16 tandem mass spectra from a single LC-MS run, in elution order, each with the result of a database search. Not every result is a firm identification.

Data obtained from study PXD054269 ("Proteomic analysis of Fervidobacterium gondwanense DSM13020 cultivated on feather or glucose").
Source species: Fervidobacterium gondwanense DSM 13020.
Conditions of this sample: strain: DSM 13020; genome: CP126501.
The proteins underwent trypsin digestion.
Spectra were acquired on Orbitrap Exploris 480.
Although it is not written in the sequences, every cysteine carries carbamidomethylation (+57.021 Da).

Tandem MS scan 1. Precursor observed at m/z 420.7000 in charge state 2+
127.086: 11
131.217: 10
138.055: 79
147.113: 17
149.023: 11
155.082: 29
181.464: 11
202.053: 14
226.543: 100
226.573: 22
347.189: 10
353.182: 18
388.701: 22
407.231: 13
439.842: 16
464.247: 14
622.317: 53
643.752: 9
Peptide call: AM(+15.99)GTGPYK
Confidence in the match: 0.99
Modified residues: oxidation on M2 | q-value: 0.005
Interpreted peaks:
147.113,y_1
407.231,y_3
464.247,y_4
622.317,y_6
155.082,b_2-CH4SO
388.701,precursor-CH4SO²⁺

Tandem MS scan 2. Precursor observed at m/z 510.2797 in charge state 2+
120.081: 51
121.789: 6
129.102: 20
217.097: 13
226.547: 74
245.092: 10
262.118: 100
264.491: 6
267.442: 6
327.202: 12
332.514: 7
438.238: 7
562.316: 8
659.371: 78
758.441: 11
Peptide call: FNVPTKEGK
Confidence in the match: 0.90
Modified residues: none | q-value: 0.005
Interpreted peaks:
562.316,y_5
659.371,y_6
758.441,y_7
262.118,b_2
129.102,y_1-H2O
245.092,b_2-NH3
327.202,PTK internal
120.081,immonium F

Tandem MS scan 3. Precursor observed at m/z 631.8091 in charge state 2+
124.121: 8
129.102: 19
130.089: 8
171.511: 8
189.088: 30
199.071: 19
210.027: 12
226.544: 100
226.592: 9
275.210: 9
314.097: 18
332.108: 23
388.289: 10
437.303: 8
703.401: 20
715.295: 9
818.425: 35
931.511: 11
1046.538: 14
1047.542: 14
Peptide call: DTDLDAEDLKK
Confidence in the match: 0.99
Modified residues: none | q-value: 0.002
Interpreted peaks:
275.210,y_2
388.289,y_3
703.401,y_6
818.425,y_7
931.511,y_8
1046.538,y_9
332.108,b_3
129.102,y_1-H2O
130.089,y_1-NH3
199.071,b_2-H2O
314.097,b_3-H2O
189.088,a_2
1047.542,y_9 M+1

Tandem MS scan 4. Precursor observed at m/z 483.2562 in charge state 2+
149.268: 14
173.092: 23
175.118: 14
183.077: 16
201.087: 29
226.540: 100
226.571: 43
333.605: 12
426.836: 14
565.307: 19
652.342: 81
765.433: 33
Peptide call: EAISNYLR
Confidence in the match: 0.99
Modified residues: none | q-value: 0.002
Interpreted peaks:
175.118,y_1
565.307,y_4
652.342,y_5
765.433,y_6
201.087,b_2
183.077,b_2-H2O
173.092,a_2

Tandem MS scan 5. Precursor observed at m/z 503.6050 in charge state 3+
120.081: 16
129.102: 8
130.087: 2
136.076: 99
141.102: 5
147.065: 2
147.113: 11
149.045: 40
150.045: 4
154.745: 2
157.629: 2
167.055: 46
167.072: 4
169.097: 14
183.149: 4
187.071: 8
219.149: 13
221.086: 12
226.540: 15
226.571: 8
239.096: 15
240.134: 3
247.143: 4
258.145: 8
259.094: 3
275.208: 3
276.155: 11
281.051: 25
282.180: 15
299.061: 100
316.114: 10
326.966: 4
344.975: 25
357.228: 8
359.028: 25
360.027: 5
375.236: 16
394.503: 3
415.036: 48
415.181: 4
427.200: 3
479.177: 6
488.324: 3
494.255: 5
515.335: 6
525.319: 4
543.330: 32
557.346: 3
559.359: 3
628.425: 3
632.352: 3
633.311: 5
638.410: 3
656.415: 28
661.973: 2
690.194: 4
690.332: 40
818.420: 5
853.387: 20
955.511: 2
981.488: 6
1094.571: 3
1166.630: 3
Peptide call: KFVPALYGEEVEK
Confidence in the match: 0.99
Modified residues: none | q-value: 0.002
Interpreted peaks:
147.113,y_1
276.155,y_2
633.311,y_5
690.332,y_6
853.387,y_7
427.200,y_7²⁺
375.236,b_3
543.330,b_5
656.415,b_6
129.102,y_1-H2O
130.087,y_1-NH3
258.145,y_2-H2O
357.228,b_3-H2O
525.319,b_5-H2O
638.410,b_6-H2O
515.335,a_5
282.180,PAL internal
316.114,GEE internal
415.181,GEEV internal
479.177,YGEE internal
120.081,immonium F
136.076,immonium Y

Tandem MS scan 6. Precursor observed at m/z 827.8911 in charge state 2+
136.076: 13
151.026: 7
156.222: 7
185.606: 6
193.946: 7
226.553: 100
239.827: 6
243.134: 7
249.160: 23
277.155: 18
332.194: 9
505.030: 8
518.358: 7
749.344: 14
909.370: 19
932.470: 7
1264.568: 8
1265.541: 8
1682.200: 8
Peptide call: YILENICGGTSN(+0.98)GQK
Confidence in the match: 0.85
Modified residues: deamidation on N12 | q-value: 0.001
Interpreted peaks:
332.194,y_3
749.344,y_8
909.370,y_9
1265.541,y_12
277.155,b_2
249.160,a_2
136.076,immonium Y

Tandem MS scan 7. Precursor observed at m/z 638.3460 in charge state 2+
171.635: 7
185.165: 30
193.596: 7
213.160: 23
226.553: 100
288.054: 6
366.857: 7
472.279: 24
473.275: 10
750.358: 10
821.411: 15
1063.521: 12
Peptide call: IVELAYDPQ(+0.98)VK
Confidence in the match: 0.85
Modified residues: deamidation on Q9 | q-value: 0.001
Interpreted peaks:
472.279,y_4
750.358,y_6
821.411,y_7
1063.521,y_9
213.160,b_2
185.165,a_2

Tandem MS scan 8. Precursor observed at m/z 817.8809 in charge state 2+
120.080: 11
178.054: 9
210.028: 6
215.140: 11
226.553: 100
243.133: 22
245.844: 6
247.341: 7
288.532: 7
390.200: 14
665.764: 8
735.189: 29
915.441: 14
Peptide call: IEFTDNPEEAVKGAD
Confidence in the match: 0.60
Interpreted peaks:
915.441,y_9
243.133,b_2
390.200,b_3
215.140,a_2
120.080,immonium F

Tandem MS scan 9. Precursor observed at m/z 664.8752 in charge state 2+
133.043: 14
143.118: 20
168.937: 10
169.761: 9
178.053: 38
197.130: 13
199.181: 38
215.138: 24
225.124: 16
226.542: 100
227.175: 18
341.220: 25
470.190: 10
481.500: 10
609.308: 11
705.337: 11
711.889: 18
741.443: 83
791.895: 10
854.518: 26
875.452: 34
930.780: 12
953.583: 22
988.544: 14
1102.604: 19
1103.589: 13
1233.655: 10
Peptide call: ILNLGLNDETVK
Confidence in the match: 0.85
Modified residues: none | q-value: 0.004
Interpreted peaks:
705.337,y_6
875.452,y_8
988.544,y_9
227.175,b_2
341.220,b_3
199.181,a_2

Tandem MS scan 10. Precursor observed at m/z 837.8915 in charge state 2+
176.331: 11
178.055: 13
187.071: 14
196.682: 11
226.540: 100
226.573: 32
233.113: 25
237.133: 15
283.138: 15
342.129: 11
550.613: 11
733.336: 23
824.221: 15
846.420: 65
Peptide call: VHYGEFLPNAQGEDV
Confidence in the match: 0.90
Modified residues: none | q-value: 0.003
Interpreted peaks:
233.113,y_2
237.133,b_2
733.336,b_6
846.420,b_7
283.138,PNA internal

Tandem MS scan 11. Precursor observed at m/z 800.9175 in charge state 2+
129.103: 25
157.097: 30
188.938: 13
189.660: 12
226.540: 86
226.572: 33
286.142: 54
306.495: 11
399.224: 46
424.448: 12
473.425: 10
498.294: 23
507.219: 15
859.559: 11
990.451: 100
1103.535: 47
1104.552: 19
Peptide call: GVELVIPTDAVCAQ(+0.98)K
Confidence in the match: 0.85
Modified residues: deamidation on Q14 | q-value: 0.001
Interpreted peaks:
507.219,y_4
990.451,y_9
1103.535,y_10
157.097,b_2
286.142,b_3
399.224,b_4
498.294,b_5
129.103,a_2

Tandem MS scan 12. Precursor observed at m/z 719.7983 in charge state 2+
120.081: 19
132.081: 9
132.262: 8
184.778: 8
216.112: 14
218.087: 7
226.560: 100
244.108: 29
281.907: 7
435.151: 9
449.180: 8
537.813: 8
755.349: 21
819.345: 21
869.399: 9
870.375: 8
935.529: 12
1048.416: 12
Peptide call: GWFDNPMRPGM(+15.99)D
Confidence in the match: 0.60
Other candidates: GWFDNPM(+15.99)RPGMD [0.20]; GWFDNPMRP(+15.99)GMD [0.05]
These differ only in where the modification sits.
Interpreted peaks (top candidate):
435.151,y_4
819.345,y_7
1048.416,y_9
244.108,b_2
755.349,y_7-CH4SO
869.399,y_8-CH4SO
216.112,a_2
449.180,WFD internal
120.081,immonium F

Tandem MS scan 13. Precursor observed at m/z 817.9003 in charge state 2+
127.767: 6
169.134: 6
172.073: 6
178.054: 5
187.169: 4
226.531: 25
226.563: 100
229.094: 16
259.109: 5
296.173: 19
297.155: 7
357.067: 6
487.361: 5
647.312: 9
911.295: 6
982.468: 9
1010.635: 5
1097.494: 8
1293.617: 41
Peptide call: GNGIPVDFFNDVNAR
Confidence in the match: 0.90
Modified residues: none | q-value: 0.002
Interpreted peaks:
982.468,y_8
1097.494,y_9
1293.617,y_11
647.312,y_11²⁺
172.073,b_2
229.094,b_3

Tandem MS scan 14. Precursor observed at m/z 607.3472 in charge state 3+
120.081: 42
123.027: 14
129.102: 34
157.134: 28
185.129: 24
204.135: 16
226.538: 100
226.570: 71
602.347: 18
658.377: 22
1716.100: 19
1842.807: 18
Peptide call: IAAIPEPFVTM(+15.99)TLSKGK as its M+1 isotope
Confidence in the match: 0.35
Interpreted peaks:
204.135,y_2
185.129,b_2
129.102,y_1-H2O
157.134,a_2
120.081,immonium F

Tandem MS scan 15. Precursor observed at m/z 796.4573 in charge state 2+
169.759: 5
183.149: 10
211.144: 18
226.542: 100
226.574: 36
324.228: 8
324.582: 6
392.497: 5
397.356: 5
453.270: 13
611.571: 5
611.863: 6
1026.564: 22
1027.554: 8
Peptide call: PLLEIPLQQIDNAK
Confidence in the match: 0.90
Modified residues: none | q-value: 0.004
Interpreted peaks:
1026.564,y_9
211.144,b_2
324.228,b_3
453.270,b_4
183.149,a_2

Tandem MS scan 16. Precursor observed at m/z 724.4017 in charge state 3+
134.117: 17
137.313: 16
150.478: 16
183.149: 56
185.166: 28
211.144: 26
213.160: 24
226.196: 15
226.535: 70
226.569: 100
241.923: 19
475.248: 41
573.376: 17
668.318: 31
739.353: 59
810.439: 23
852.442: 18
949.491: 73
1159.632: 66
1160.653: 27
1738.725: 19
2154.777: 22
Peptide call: VLVGGTEATIAPLPIAGFASMR
Confidence in the match: 0.90
Modified residues: none | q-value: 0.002
Interpreted peaks:
668.318,y_6
739.353,y_7
852.442,y_8
949.491,y_9
475.248,y_9²⁺
1159.632,y_11
213.160,b_2
810.439,b_9-H2O
185.166,a_2
183.149,PL-CO internal
211.144,PL internal